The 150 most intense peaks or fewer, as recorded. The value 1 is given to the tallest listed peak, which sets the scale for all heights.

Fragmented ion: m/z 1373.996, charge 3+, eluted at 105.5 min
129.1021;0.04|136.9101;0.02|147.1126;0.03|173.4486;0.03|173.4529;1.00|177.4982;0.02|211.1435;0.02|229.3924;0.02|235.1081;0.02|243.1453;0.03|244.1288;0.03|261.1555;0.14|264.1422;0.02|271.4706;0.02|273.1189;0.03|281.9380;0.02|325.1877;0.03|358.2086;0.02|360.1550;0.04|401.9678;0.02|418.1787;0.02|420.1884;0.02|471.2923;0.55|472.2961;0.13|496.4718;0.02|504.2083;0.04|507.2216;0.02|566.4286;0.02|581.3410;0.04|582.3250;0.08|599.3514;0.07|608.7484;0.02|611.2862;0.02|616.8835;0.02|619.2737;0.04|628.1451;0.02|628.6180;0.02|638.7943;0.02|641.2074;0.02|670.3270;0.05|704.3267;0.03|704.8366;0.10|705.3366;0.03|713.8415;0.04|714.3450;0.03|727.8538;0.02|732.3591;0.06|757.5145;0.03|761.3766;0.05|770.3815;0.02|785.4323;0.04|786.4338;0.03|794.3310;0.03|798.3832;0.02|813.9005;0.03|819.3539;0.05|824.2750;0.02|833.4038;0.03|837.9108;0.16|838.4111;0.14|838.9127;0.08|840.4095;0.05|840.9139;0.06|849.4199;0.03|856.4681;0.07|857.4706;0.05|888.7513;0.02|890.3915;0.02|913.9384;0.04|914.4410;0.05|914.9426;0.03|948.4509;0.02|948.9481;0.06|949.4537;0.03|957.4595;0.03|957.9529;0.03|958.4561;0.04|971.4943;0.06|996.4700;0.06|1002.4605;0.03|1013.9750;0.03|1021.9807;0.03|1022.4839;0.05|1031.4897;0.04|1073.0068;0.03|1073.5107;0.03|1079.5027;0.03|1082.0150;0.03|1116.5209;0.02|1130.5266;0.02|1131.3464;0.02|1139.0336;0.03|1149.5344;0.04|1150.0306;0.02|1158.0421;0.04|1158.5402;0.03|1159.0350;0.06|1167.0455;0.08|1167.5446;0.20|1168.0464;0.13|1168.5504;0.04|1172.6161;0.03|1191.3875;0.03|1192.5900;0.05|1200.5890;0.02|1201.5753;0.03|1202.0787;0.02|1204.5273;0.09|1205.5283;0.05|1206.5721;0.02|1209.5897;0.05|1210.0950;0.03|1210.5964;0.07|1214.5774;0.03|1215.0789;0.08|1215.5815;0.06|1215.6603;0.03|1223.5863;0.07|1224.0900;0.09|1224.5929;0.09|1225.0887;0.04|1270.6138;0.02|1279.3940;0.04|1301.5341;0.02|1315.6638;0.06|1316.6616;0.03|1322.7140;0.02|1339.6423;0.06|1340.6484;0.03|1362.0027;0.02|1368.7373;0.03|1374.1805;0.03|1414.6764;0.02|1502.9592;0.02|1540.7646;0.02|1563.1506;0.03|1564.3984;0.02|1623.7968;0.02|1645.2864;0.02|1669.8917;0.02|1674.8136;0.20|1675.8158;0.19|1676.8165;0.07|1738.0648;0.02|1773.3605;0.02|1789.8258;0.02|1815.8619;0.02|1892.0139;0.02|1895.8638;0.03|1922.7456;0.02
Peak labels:
147.1126: y1 +K
261.1555: y2 +N
471.2923: y4 +PI
599.3514: y5 +Q
785.4323: y6 +W
856.4681: y7 +A
971.4943: y8 +D
1315.6638: y12
1674.8136: y15 +PFD
837.9108: y15^2+
619.2737: b5
732.3591: b6 +L
833.4038: b7 +T
996.4700: b8 +Y
1210.5964: b10 +TI
1339.6423: b11 +E
670.3270: b11^2+
713.8415: b12^2+ +S
770.3815: b13^2+ +I
813.9005: b14^2+ +S
849.4199: b15^2+ +A
913.9384: b16^2+ +E
957.4595: b17^2+ +S
1167.0455: b21^2+
1223.5863: b22^2+ +I
129.1021: y1-18
243.1453: y2-18
244.1288: y2-17
582.3250: y5-17
914.4410: y17-17^2+
1079.5027: b9-18
1192.5900: b10-18
704.8366: b12-18^2+
761.3766: b13-18^2+
840.4095: b15-18^2+
948.4509: b17-18^2+
1021.9807: b18-18^2+
1158.0421: b21-18^2+
1214.5774: b22-18^2+
1215.0789: b22-17^2+
211.1435: int IP
235.1081: int SF
273.1189: int TNG
325.1877: int PIN
360.1550: int PFD
420.1884: int FTNG
504.2083: int PFDGS
472.2961: y4 13C
705.3366: b12-18^2+ 13C
714.3450: b12^2+ 13C
786.4338: y6 13C
838.4111: y15^2+ 13C
838.9127: y15^2+ 13C2
840.9139: b15-18^2+ 13C
857.4706: y7 13C
914.9426: y17-17^2+ 13C
957.9529: b17^2+ 13C
958.4561: b17^2+ 13C2
1022.4839: b18-18^2+ 13C
1158.5402: b21-18^2+ 13C
1159.0350: b21-18^2+ 13C2
1167.5446: b21^2+ 13C
1168.0464: b21^2+ 13C2
1168.5504: b21^2+ 13C3
1215.5815: b22-17^2+ 13C
1224.0900: b22^2+ 13C
1224.5929: b22^2+ 13C2
1225.0887: b22^2+ 13C3
1316.6616: y12 13C
1340.6484: b11 13C
1675.8158: y15 13C
1676.8165: y15 13C2
First choice: GTWHHLTYTIESISAESFTNGIPFDGSSIDAWQPINK, confident, 99%
Molecular formula: C187H271N47O59
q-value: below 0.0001
From protein: Glutamine synthetase (glnA, A0AA86E056)
Species: Sulfurospirillum multivorans
Measured neutral mass: 4118.966 Da

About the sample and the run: Organisms in this study: Sulfurospirillum multivorans and Sulfurospirillum cavolei NBRC 109482. Conditions of this sample: material: cells; extract: crude extract, short SDS gel cleanup. Enzyme: trypsin. MS/MS on Orbitrap Fusion, fragmentation by HCD.